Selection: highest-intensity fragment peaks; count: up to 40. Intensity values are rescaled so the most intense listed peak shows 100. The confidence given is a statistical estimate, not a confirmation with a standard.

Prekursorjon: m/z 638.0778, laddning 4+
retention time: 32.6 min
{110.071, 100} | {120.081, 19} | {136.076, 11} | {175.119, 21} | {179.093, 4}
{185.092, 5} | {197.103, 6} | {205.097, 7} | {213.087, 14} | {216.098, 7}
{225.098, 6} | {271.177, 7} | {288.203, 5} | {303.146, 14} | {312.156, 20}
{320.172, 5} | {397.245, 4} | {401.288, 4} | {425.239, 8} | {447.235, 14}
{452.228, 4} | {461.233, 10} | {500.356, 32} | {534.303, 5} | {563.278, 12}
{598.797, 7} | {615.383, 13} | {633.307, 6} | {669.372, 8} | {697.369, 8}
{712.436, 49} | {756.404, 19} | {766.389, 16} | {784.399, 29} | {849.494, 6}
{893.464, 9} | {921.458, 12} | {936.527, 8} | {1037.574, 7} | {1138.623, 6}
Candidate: YRITYSHFGASQTTSHPDVIIR, 0.99
PTMs: none; Molecular formula: C114H173N33O34; Error: -0.1 ppm; Intensity explained: 96%; Cleavages seen: 17 of 21; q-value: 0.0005; Organism: Scylla paramamosain; Precursor neutral mass: 2548.282 Da; Order not fixed by the main ion series: Y1-R2, I3-T4, F8-G9, S11-Q12
Interpreted peaks: y1+ 175.119, y2+ 288.203, y3+ 401.288, y4+ 500.356, y5+ 615.383, y6+ 712.436, y7+ 849.494, y8+ 936.527, y9+ 1037.574, y10+ 1138.623, b2+ 320.172, b4+ 534.303, b5+ 697.369, b6+ 784.399, b7+ 921.458, b7++ 461.233, b9++ 563.278, b10++ 598.797, y2-NH3+ 271.177, b2-NH3+ 303.146, b6-H2O+ 766.389, b7-H2O++ 452.228, b11-H2O++ 633.307, a5+ 669.372, a6+ 756.404, a7+ 893.464, internal-PD-CO 185.092, internal-SH-CO 197.103, internal-FG 205.097, internal-PD 213.087, internal-SQ 216.098, internal-SH 225.098, internal-PDV 312.156, internal-PDVI 425.239, imm H 110.071, imm F 120.081, imm Y 136.076

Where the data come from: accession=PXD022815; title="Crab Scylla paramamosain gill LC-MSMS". Biological source: Scylla paramamosain. enzyme=trypsin. Acquired on Orbitrap Fusion Lumos with HCD.